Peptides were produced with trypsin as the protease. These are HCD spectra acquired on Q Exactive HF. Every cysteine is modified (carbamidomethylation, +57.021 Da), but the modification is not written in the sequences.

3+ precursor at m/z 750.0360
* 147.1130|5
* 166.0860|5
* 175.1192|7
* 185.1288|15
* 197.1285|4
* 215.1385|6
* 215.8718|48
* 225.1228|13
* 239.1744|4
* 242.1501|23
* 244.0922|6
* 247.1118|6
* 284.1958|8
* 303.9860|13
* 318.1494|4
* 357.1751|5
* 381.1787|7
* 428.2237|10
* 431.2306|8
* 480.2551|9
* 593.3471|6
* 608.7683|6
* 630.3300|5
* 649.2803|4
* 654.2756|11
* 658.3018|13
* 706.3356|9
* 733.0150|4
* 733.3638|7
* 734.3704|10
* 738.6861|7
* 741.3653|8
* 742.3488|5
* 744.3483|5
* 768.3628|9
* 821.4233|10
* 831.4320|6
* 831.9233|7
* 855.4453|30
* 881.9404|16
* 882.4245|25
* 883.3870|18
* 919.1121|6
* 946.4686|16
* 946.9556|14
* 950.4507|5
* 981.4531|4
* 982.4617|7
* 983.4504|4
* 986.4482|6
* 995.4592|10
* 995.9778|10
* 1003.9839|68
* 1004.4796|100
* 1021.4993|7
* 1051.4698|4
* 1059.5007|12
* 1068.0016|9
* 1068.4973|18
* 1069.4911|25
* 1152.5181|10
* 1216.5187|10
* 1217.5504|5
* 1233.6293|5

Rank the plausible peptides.
LQDETNQRLEAENNLAAYR (very high)

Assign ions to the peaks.
175.1192 → y1
185.1288 → int. LA
225.1228 → b2-NH3
242.1501 → b2
244.0922 → int. QD
357.1751 → b3
480.2551 → y4
593.3471 → y5
744.3483 → precursor-NH3³⁺
821.4233 → y7
831.4320 → y14²⁺
881.9404 → y15²⁺
946.4686 → y16²⁺
946.9556 → b17-H2O²⁺
950.4507 → y8
995.4592 → y17-NH3²⁺
1003.9839 → y17²⁺
1004.4796 → y9-NH3
1021.4993 → y9
1059.5007 → y18-NH3²⁺
1068.0016 → y18²⁺
1068.4973 → y18²⁺ iso1

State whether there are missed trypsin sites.
Total missed: 1 (after R8).

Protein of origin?
Glial fibrillary acidic protein (GFAP, Q28115), residues 151 to 169.